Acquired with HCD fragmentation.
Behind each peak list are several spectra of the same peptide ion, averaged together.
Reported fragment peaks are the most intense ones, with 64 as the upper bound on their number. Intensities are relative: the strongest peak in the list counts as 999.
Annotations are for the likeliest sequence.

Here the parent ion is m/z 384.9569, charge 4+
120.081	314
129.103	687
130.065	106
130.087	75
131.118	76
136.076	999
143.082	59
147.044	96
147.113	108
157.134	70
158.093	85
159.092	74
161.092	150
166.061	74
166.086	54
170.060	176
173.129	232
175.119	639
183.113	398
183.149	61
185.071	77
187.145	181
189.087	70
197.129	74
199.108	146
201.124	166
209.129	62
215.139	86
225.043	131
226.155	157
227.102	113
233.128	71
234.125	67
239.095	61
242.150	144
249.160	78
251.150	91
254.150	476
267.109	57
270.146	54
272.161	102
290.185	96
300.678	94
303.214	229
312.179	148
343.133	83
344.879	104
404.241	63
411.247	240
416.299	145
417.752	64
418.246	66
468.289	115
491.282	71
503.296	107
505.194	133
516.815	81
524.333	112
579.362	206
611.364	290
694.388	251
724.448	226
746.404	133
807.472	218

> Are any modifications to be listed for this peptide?
No.

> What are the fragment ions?
175.119 -> y1 +R; 303.214 -> y2 +K; 416.299 -> y3 +I; 579.362 -> y4 +Y; 290.185 -> y4²⁺; 694.388 -> y5 +D; 807.472 -> y6 +L; 404.241 -> y6²⁺; 468.289 -> y7²⁺ +K; 516.815 -> y8²⁺ +P; 344.879 -> y8³⁺; 505.194 -> b4; 158.093 -> y1-NH3; 233.128 -> a2; 136.076 -> Y immonium

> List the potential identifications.
YPEDPKLDYIKR, probability 0.99

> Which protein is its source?
Signal peptidase I (lepB, P00803), residues 136 to 147.

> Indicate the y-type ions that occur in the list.
y1, y2, y3, y4, y5, y6, y7 and y8.

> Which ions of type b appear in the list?
b4.